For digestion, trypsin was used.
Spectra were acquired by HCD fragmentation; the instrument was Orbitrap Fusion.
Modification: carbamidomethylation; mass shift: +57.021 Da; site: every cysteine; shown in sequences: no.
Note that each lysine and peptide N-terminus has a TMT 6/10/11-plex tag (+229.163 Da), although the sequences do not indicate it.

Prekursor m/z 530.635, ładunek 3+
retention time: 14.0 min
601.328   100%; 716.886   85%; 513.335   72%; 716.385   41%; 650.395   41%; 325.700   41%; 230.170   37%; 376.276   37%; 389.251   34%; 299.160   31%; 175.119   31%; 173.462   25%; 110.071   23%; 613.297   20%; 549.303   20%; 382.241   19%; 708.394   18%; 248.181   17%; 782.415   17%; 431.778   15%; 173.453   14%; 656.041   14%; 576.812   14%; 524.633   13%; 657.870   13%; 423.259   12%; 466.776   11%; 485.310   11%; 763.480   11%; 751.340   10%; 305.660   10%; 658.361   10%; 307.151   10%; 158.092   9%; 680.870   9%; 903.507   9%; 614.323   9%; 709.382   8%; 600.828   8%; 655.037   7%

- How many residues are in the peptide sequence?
  Length: 10 residues.

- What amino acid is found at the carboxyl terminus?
  The residue is arginine (R).

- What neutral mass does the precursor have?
  M = (m/z − 1.00728) × 3 = 1588.883 Da.

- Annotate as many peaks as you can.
  y1 +R at 175.119, y3 +LT at 389.251, b3 2+ +EKE at 423.259, b4 2+ +S at 466.776, b7 2+ +PGD at 601.328, b8 2+ +L at 657.870, b9 2+ +T at 708.394, y1-NH3 at 158.092, p-H2O 3+ at 524.633, whole tag at 230.170

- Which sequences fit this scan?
  EKESPGDLTR
Estimated probability: 95%
Alternative assignments: none in contention

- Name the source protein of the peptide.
  Zinc finger ZZ-type and EF-hand domain-containing protein 1 (ZZEF1, O43149), residues 230 to 239.